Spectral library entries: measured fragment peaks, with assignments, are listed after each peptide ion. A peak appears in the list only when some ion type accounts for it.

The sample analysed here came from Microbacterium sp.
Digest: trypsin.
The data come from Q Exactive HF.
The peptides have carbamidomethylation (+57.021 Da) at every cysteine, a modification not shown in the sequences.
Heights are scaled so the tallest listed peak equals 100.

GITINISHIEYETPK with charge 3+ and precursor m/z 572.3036
129.1023 10 "y1-H2O"
130.0862 3 "y1-NH3"
136.0760 3 "Imm-Y"
143.1179 100 "a2"
147.1126 7 "y1"
171.1126 18 "b2"
187.1440 47 "int IT-CO"
197.1284 2 "int IT-H2O"
200.1390 14 "int IN-CO"
215.1393 11 "int IT"
225.0981 7 "int SH"
226.1550 8 "y2-H2O"
227.1389 3 "y2-NH3"
228.1342 11 "int IN"
244.1657 31 "y2"
251.1507 1 "int HI"
254.1499 7 "b3-H2O"
272.1602 7 "b3"
315.1664 1 "int NIS"
329.1815 10 "int TIN"
338.1819 4 "int ISH"
345.2125 7 "y3"
452.2247 1 "int NISH"
637.3196 4 "y5"
766.3580 5 "y6"
879.4413 6 "y7"
1016.5004 4 "y8"
1103.5361 9 "y9"
1330.6598 1 "y11"
Chance of being right: 99%